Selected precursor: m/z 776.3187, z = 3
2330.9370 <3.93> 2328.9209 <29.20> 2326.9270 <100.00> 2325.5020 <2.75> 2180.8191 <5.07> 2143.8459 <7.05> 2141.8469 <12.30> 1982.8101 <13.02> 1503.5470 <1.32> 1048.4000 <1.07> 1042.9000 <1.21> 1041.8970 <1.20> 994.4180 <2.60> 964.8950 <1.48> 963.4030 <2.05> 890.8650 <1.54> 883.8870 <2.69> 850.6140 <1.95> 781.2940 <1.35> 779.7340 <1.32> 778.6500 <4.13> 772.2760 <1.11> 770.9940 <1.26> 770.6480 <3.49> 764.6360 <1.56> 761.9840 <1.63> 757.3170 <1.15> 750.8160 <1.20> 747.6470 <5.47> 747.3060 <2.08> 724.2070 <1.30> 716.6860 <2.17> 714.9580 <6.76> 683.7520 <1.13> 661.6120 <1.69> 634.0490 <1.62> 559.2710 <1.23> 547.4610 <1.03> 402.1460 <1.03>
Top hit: SPC(cam)GC(cam)C(cam)SQC(cam)LRGPNETC(cam)GVK - fairly high, 90%
Modified residues: carbamidomethylation on C3, carbamidomethylation on C5, carbamidomethylation on C6, carbamidomethylation on C9 and carbamidomethylation on C17; Calculated monoisotopic mass: 2325.9381 Da; Error: -1.6 ppm; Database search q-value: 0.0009; From protein: Putative keratin-associated protein (A0A8K1W198); Precursor neutral mass: 2325.934 Da
Fragment matches:
402.1460	b4
559.2710	y10^2+
661.6120	y17^3+
683.7520	b11^2+
747.3060	y19^3+
747.6470	y19^3+ isotope
770.6480	precursor-17^3+
963.4030	y16^2+
1503.5470	b13-17
1982.8101	y17
2180.8191	b19
2326.9270	precursor

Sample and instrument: The peptides come from proteins digested with trypsin. Measured on timsTOF Pro.